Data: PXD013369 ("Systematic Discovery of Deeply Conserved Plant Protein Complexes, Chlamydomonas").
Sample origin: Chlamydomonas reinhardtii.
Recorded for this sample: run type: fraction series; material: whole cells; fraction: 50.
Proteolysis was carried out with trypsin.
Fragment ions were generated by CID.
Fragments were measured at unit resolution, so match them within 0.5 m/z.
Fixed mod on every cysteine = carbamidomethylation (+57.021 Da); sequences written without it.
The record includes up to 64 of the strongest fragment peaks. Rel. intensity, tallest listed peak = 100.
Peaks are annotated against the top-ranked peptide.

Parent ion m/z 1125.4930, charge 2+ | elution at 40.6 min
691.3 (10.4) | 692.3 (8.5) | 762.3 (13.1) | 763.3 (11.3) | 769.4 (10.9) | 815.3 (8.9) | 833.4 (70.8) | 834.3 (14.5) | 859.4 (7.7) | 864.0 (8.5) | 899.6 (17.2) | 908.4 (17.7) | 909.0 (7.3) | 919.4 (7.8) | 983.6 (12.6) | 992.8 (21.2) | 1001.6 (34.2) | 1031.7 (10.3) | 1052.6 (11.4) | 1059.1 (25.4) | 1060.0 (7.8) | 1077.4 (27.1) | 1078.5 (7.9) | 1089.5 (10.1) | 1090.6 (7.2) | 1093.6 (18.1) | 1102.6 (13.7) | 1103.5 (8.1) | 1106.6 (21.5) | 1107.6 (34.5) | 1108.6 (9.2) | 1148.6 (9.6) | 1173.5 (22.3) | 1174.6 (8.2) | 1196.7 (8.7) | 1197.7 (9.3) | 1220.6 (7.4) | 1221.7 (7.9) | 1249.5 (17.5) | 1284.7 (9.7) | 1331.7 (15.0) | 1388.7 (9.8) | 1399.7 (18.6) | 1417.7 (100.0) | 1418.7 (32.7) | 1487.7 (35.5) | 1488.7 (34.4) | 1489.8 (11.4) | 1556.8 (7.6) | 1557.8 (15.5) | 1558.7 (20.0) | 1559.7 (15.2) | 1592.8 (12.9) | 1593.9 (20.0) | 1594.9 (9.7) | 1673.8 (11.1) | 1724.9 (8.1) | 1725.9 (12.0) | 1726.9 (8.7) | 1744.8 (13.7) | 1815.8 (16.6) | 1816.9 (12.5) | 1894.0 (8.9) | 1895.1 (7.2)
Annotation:
| m/z | ion |
|---|---|
| 691.3 | b6 |
| 692.3 | y6 |
| 762.3 | b7 |
| 763.3 | y7 |
| 815.3 | b8-H2O |
| 833.4 | b8 |
| 834.3 | b8 13C |
| 919.4 | y9 |
| 1001.6 | b10 or b21++ |
| 1059.1 | b22++ |
| 1077.4 | y11 |
| 1078.5 | y11 13C |
| 1102.6 | b11 |
| 1103.5 | b11 13C |
| 1148.6 | y12 |
| 1173.5 | b12 |
| 1174.6 | b12 13C |
| 1249.5 | y13 |
| 1331.7 | b14 |
| 1388.7 | b15 |
| 1417.7 | y15 |
| 1418.7 | y15 13C |
| 1487.7 | b16 |
| 1488.7 | y16 |
| 1489.8 | y16 13C |
| 1558.7 | b17 |
| 1673.8 | b18 |
| 1744.8 | b19 |
| 1815.8 | b20 |
| 1816.9 | b20 13C |
Likeliest peptide: YAHM(+15.99)ATAAPATAGTGVADAAWDD
Confidence in the match: 99%
Modifications: oxidation on M4
Theoretical neutral mass: 2248.9695 Da
Precursor error: +0.9 ppm
Intensity explained: 60%
Backbone bonds with an ion: 14 of 22
Protein's organism: Chlamydomonas reinhardtii
Stretches of unproven order: Y1-T6, P9-A10, G13-T14, W21-D22